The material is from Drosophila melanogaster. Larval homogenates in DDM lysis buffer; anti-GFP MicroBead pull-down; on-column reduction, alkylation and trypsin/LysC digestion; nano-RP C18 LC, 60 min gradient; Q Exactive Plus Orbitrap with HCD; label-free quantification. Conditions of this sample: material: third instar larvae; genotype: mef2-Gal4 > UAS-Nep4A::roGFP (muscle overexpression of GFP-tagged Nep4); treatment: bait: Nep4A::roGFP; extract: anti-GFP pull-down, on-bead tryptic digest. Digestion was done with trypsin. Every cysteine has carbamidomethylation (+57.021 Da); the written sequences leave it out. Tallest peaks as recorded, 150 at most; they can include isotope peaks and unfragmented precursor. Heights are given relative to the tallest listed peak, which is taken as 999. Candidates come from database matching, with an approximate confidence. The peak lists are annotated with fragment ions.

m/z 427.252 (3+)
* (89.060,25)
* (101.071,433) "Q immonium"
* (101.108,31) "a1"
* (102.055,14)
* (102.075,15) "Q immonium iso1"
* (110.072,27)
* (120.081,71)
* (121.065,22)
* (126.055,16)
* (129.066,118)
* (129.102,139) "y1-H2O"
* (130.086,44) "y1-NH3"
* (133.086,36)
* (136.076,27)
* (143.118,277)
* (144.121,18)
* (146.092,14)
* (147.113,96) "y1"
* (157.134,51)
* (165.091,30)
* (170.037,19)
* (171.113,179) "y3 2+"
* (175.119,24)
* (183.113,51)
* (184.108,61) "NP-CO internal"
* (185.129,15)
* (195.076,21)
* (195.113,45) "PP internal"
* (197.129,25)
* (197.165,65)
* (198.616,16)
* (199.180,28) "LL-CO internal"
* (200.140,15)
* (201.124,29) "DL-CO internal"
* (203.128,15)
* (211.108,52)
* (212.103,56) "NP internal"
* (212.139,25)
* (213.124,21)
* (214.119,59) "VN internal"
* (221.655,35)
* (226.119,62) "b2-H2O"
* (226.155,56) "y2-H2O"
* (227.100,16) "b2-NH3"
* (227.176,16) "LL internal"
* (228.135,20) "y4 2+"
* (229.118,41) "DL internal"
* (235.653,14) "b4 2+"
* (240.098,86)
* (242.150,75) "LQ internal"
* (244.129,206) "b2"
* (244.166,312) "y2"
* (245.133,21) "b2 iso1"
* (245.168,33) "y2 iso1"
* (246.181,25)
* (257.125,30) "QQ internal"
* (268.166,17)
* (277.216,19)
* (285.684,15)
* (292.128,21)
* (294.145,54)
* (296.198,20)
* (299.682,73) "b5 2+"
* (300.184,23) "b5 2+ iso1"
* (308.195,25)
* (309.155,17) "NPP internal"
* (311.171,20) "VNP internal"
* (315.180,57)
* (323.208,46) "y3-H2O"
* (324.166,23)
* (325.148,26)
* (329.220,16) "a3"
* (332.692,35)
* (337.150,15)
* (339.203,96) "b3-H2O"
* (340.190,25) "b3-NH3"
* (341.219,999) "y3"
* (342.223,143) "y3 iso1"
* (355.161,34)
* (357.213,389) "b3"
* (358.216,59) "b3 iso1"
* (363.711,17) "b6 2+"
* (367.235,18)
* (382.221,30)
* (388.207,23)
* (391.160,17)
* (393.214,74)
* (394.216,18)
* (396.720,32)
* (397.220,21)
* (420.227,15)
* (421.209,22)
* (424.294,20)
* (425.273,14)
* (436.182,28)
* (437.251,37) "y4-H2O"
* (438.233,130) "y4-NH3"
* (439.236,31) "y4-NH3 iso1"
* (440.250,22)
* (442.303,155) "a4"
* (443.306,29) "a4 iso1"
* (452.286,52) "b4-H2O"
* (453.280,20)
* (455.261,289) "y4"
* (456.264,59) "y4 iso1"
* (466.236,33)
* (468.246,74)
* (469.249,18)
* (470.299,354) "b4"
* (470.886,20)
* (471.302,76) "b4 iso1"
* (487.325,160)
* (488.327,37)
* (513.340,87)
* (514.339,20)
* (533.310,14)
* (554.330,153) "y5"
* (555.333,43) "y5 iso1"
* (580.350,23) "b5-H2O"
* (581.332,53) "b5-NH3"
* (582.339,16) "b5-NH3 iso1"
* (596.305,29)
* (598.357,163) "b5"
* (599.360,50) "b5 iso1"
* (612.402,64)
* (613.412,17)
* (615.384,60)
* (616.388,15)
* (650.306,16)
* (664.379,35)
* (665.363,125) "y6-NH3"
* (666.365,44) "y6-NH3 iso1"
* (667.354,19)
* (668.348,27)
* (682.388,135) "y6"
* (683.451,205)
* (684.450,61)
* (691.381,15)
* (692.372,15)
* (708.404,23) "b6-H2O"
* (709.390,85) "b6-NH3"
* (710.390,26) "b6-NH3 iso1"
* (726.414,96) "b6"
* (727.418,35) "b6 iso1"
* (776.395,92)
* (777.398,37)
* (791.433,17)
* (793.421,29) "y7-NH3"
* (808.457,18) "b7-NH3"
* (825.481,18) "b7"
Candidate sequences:
1. KDLLQQVNPPK, probability 99%
Modified residues: none; Formula: C57H98N16O17; Theoretical neutral mass: 1278.7296 Da; Cleavages seen: 9 of 10; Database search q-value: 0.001; Precursor neutral mass: 1278.734 Da